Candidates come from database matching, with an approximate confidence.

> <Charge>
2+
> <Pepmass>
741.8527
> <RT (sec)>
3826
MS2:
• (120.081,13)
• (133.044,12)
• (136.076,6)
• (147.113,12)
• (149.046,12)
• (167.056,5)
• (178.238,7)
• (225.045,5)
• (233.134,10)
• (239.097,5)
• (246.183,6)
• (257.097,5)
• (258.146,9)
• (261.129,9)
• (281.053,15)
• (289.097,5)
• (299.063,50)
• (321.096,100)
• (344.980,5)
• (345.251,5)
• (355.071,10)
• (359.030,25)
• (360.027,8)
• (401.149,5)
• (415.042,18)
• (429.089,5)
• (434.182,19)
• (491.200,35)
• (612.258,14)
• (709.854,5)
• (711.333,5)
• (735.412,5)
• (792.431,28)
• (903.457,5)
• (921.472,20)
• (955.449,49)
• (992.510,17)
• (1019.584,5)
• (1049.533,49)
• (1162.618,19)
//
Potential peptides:
* [+42.0106]-MM[+15.9949]LGAEGGEGFVVK: 70%
* [+42.0106]-M[+15.9949]MLGAEGGEGFVVK: 30%
The peaks do not settle the modification site.
Organism: Mus musculus
Measured neutral mass: 1481.691 Da
Matched peaks, assuming the first:
120.081,immonium F
147.113,y1
233.134,int(M[+15.9949]L-CO)
246.183,y2
257.097,b2-CH4SO
261.129,int(M[+15.9949]L)
321.096,b2
345.251,y3
434.182,b3
491.200,b4
709.854,prec-CH4SO(2+)
735.412,y7
792.431,y8
903.457,y9-H2O
921.472,y9
992.510,y10
1049.533,y11
1162.618,y12

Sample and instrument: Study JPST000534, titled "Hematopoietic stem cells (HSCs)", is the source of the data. Organism: Mus musculus. The study separates dormant and active mouse hematopoietic stem cells using a G0 marker and examines how basal cytoplasmic calcium regulates dormancy. Proteomic runs of hematopoietic stem cells were acquired. Sample details: material: hematopoietic stem cells. Peptides were generated by digestion with trypsin. Instrument of acquisition: Orbitrap Fusion Lumos.